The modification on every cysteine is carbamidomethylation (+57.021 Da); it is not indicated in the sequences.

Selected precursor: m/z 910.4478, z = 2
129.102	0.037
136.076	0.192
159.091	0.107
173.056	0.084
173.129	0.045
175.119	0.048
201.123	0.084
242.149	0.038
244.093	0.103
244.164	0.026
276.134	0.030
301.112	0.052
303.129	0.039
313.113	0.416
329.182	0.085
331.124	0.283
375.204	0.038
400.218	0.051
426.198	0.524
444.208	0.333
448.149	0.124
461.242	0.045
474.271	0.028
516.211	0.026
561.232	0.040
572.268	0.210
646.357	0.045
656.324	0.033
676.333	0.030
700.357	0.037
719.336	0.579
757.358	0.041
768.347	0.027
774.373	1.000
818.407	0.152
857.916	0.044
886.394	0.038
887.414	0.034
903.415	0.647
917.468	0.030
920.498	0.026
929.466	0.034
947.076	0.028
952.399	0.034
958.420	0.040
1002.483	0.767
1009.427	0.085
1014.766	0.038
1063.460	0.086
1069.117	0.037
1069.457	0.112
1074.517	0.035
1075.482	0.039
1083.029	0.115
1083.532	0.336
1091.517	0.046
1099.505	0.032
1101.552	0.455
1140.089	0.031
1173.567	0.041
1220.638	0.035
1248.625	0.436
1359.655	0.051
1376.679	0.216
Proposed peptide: [Carbamyl]-EASLQFVVEPSEATNR - 99%
Molecular formula: C77H122N22O29
Theoretical neutral mass: 1818.8748 Da
Mass error: +3.4 ppm
Matched intensity: 80%
Protein: Centromere protein C (CENPC, Q03188)
Protein positions: 94-109
Neutral mass: 1818.881 Da
Order not fixed by the main ion series: P10-E12, A13-N15
Peak labels: 173.056 b1, 173.129 internal SL-CO, 175.119 y1, 201.123 internal SL, 242.149 internal LQ, 244.093 b2, 276.134 internal QF, 303.129 a3, 313.113 b3-H2O, 329.182 internal SLQ, 331.124 b3, 375.204 internal QFV, 400.218 internal ASLQ, 426.198 b4-H2O, 444.208 b4, 461.242 y4, 474.271 internal QFVV, 572.268 b5, 719.336 b6, 774.373 y7, 818.407 b7, 886.394 y8-NH3, 903.415 y8, 917.468 b8, 1002.483 y9, 1083.532 y10-H2O, 1101.552 y10, 1248.625 y11, 1376.679 y12

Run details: The sample originates from Homo sapiens. The sample: strain: U2OS; treatment: hydroxyurea; time: 2 h; extract: His10-SUMO-2 conjugate purification (denaturing). Cleavage enzyme: trypsin. The peptide ions were fragmented by HCD.